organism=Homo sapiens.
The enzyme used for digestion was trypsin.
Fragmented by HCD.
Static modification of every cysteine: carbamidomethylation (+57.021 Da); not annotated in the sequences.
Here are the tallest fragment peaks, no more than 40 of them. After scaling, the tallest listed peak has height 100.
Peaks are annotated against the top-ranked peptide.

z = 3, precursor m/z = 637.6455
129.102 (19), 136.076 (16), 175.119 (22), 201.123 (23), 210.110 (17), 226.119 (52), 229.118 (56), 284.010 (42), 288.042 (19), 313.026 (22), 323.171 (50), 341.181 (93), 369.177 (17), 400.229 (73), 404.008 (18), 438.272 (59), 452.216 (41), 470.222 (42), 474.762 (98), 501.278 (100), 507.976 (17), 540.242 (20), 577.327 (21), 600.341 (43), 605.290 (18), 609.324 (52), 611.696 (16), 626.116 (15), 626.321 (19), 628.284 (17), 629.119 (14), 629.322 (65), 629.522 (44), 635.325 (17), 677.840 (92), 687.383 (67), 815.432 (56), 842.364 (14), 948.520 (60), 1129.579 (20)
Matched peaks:
- y1, 175.119
- int(SI), 201.123
- int(PQ), 226.119
- a4, 341.181
- b4, 369.177
- y3, 400.229
- b5-H2O, 452.216
- b5, 470.222
- y4, 501.278
- int(PQANE), 540.242
- y5, 600.341
- y11^2, 629.322
- y12^2, 677.840
- y6, 687.383
- y7, 815.432
- y10, 1129.579
Candidate sequences:
- (pyro)-QGSITSPQANEQSVTPQR (0.99)
Modified residues: cyclisation to pyroglutamate on the N-terminus; Elemental formula: C78H127N25O31; Error: +0.9 ppm; Matched intensity: 53%; From protein: Serine/arginine repetitive matrix protein 2 (SRRM2, Q9UQ35); Protein's organism: Homo sapiens; Measured neutral mass: 1909.915 Da; Order not shown by the fragments: Q1-I4, A9-E11, P16-Q17